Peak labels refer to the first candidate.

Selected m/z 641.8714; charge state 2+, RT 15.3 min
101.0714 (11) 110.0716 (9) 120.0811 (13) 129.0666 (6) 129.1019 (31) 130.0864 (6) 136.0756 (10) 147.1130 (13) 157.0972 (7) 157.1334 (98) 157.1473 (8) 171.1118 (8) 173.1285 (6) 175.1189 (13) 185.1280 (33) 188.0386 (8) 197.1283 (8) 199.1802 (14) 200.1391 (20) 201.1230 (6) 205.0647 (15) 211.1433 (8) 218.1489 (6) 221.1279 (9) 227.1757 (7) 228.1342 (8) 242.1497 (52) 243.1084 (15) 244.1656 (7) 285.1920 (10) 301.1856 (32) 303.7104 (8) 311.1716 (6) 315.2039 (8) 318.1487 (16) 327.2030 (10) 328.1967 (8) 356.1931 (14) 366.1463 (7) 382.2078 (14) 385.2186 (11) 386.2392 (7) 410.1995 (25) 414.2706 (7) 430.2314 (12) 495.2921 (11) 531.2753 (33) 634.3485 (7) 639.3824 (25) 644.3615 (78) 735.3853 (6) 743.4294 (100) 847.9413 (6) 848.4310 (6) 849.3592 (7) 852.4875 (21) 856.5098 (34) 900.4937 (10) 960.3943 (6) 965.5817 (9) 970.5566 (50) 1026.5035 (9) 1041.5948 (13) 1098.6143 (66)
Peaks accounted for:
y(1) +K	147.1130
y(2) +P	244.1656
y(3) +G	301.1856
y(4) +E	430.2314
y(5) +T	531.2753
y(6) +L	644.3615
y(7) +V	743.4294
y(8) +L	856.5098
y(9) +N	970.5566
y(10) +A	1041.5948
y(11) +G	1098.6143
b(2) +AL	185.1280
b(3) +G	242.1497
b(7)	639.3824
y(1)-H2O	129.1019
y(1)-NH3	130.0864
b(5)-NH3	410.1995
a(2)	157.1334
internal-GA-CO	101.0714
internal-GA	129.0666
internal-LG	171.1118
internal-NL-CO	200.1391
internal-NL	228.1342
internal-GAN	243.1084
internal-NLV	327.2030
internal-LGAN	356.1931
Top hit: ALGANLVLTEGPK
How sure: very high
Error: -0.8 ppm; Intensity explained: 70%
Another precursor seems to contribute: GM[Oxidation]LLGGVPGVAPAK (2+), giving b(2) 205.0647, y(2) 218.1489, y(3) 315.2039, b(3) 318.1487, y(4) 386.2392, y(10) 852.4875, y(11) 965.5817

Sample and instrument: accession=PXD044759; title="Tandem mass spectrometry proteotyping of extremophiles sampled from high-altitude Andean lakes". Sample conditions: organism: unclassified Chromatiaceae bacterium; strain: isolate SS13; material: cells. For digestion, trypsin was used. MS used: Q Exactive HF.